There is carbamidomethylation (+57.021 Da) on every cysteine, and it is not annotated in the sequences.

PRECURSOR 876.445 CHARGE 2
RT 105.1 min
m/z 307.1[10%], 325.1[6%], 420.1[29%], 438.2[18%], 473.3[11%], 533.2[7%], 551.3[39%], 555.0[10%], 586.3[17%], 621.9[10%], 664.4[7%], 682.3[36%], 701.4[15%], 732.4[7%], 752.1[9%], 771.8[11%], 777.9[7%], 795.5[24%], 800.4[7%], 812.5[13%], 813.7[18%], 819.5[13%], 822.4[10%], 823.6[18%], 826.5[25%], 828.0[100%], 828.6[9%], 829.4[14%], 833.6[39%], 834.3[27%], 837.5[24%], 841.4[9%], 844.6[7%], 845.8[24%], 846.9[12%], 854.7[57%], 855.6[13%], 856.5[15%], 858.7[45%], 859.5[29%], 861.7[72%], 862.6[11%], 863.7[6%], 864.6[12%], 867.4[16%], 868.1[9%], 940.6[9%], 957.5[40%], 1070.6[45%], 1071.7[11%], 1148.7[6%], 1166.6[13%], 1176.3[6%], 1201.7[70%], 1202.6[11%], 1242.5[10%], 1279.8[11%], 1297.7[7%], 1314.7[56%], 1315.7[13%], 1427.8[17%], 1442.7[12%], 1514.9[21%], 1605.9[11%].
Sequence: [Carbamyl]-GHSILMIQQDLYYK
P(correct): 85%
Elemental formula: C79H122N20O23S
Backbone bonds with an ion: 13 of 13
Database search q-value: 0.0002
Source protein: Uridine kinase (udk, O32033)
Location: 31-44
Protein's organism: Bacillus subtilis
Neutral mass: 1750.875 Da
Assignments: y9 = 1201.7, y10 = 1314.7, y8 = 1070.6, y7 = 957.5, b5 = 551.3, b6 = 682.3, y13 2+ = 826.5, b7 = 795.5, y12 = 1514.9, b4 = 438.2, y4 = 586.3, y11 = 1427.8, parent-H2O 2+ = 867.4, y5 = 701.4, y6 = 829.4, b10 = 1166.6, y10 isotope = 1315.7, b12 = 1442.7, y8 isotope = 1071.7, y9 isotope = 1202.6, y3 = 473.3, b11 = 1279.8, b13 = 1605.9, b5-H2O = 533.2, y10-NH3 = 1297.7, b6-H2O = 664.4, b3 = 325.1, b10-H2O = 1148.7

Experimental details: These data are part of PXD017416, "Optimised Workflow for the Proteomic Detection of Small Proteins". Sample: Bacillus subtilis subsp. subtilis str. 168. Experimental condition: strain: 168 trp+; material: cells; extract: Lys-C digest; method: LTQ Orbitrap Elite, CID. Spectra were acquired by CID fragmentation. Expect fragment mass errors of up to 0.5 m/z.